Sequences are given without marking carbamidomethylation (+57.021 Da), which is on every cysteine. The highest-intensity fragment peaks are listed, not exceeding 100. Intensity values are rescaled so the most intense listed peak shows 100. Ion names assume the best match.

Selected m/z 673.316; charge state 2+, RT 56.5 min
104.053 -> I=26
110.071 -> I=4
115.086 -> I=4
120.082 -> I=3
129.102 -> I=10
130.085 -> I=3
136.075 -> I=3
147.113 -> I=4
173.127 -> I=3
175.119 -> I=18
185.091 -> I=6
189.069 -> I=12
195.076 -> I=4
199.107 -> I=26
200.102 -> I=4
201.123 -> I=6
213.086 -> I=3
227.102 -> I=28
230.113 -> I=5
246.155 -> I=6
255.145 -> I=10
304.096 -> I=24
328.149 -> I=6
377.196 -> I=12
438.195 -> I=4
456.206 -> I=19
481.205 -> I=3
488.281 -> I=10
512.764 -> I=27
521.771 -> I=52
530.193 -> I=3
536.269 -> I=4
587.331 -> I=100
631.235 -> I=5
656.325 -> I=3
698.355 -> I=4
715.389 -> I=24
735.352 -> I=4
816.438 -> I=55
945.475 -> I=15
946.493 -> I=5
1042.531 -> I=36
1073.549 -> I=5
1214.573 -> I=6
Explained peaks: y1 = 175.119 | y2 = 246.155 | y3 = 377.196 | y5 = 587.331 | y6 = 715.389 | y7 = 816.438 | y8 = 945.475 | y9 = 1042.531 | y9^2+ = 521.771 | y11 = 1214.573 | b2 = 189.069 | b3 = 304.096 | b5 = 530.193 | b6 = 631.235 | y9-H2O^2+ = 512.764 | int DP-CO = 185.091 | int PE-CO = 199.107 | int DP = 213.086 | int PE = 227.102 | int TQ = 230.113 | int PET = 328.149 | int PETQ = 456.206 | M immonium = 104.053
Likeliest peptide: MGDPETQPIMAR - almost certain
Modifications: none
Share of listed intensity explained: 83%
Residues whose order the peaks leave open: P8-I9

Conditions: Digestion: trypsin. Mass spectrometer Q Exactive HF, fragmentation HCD.